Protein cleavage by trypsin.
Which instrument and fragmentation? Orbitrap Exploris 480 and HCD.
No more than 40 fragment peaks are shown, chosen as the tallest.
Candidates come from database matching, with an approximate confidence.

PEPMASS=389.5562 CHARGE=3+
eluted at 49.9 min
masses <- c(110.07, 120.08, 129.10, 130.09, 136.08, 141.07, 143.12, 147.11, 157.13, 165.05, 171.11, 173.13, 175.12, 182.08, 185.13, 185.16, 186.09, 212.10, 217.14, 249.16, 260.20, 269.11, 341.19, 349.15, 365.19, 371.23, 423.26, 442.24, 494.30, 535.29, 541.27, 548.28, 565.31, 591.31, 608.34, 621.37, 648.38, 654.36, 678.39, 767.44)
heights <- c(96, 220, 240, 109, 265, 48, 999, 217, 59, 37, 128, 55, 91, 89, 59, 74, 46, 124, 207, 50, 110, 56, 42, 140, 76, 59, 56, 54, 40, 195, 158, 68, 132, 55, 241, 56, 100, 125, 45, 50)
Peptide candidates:
  GIGTALIAEGHK: 0.99
Modifications: none; Formula: C51H87N15O16; Calculated mass: 1165.6455 Da; Backbone bonds with an ion: 6 of 11; Neutral mass: 1165.647 Da; Specificity: one end was not made by the enzyme; Stretches of unproven order: G1-I2, G3-A5, A8-E9, G10-H11
Fragment ions: 110.07 [imm. H], 129.10 [y1-18], 130.09 [y1-17], 143.12 [a2], 147.11 [y1], 171.11 [b2], 341.19 [y3], 541.27 [y5], 654.36 [y6], 767.44 [y7]